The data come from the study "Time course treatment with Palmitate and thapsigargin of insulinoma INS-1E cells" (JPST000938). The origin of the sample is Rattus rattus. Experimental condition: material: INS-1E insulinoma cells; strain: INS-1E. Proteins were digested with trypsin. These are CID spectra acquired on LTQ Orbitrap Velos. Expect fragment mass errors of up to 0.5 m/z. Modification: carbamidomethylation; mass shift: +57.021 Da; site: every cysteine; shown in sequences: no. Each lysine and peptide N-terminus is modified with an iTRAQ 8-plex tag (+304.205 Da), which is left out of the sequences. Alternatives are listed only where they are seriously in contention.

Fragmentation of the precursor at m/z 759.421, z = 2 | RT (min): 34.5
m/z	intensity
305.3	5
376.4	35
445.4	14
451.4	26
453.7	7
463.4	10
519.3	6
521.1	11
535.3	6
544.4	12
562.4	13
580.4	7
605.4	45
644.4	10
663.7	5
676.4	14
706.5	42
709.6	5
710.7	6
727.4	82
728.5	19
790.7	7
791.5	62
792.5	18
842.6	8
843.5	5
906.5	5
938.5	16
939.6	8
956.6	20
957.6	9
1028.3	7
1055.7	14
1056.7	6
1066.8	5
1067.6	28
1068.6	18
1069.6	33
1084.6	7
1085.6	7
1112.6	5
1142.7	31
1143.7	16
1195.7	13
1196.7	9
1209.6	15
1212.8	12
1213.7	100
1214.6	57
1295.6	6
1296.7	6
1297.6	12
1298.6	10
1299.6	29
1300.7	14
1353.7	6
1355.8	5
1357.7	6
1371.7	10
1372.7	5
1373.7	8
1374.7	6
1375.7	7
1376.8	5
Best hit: ASVNDFEK
Confidence in the match: very high, 99%
Modifications: only the fixed ones; Calculated mass: 1516.8347 Da; Bonds covered: 7 of 7; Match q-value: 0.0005; Order not fixed by the main ion series: none
Assigned peaks: y1 (451.4); y2 (580.4); y3 (727.4); y4 (842.6); y5 (956.6); y6 (1055.7); y7 (1142.7); b1 (376.4); b2 (463.4); b3 (562.4); b4 (676.4); b5 (791.5); b6 (938.5); b7 (1067.6); y3-H2O (709.6); b2-H2O (445.4); b3-H2O (544.4); y3 M+1 (728.5); b5 M+1 (792.5); y4 M+1 (843.5); y5 M+1 (957.6); y6 M+1 (1056.7); b7 M+1 (1068.6); y7 M+1 (1143.7)